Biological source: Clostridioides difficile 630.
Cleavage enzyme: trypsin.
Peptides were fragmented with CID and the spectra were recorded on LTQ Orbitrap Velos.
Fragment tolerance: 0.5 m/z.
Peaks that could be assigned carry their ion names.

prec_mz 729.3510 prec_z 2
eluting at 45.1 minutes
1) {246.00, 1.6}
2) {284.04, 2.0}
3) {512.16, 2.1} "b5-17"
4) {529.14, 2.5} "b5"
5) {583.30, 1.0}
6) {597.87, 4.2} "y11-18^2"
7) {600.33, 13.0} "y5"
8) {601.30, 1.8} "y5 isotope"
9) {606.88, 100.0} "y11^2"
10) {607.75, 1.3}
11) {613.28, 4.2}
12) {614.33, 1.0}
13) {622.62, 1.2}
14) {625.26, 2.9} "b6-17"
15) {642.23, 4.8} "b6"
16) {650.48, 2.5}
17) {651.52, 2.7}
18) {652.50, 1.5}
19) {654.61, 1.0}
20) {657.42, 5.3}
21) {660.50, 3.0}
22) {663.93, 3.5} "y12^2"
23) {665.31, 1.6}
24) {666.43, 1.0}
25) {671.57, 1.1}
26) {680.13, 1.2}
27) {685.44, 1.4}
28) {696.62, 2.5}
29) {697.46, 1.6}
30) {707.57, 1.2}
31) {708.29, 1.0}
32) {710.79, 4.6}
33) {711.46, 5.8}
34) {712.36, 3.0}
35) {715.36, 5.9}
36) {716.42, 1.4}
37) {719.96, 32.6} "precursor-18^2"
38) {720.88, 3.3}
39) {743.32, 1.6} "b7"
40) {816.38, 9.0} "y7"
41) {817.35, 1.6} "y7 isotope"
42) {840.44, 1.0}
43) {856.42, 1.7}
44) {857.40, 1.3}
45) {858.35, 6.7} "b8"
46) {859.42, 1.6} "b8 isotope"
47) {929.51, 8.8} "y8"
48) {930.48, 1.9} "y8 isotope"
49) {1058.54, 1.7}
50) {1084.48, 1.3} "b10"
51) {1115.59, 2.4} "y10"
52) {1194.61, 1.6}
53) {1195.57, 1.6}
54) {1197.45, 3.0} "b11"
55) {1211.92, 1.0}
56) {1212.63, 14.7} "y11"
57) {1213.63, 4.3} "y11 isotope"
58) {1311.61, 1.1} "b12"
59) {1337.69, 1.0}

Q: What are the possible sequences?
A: MNPGELTDPEINK, 0.99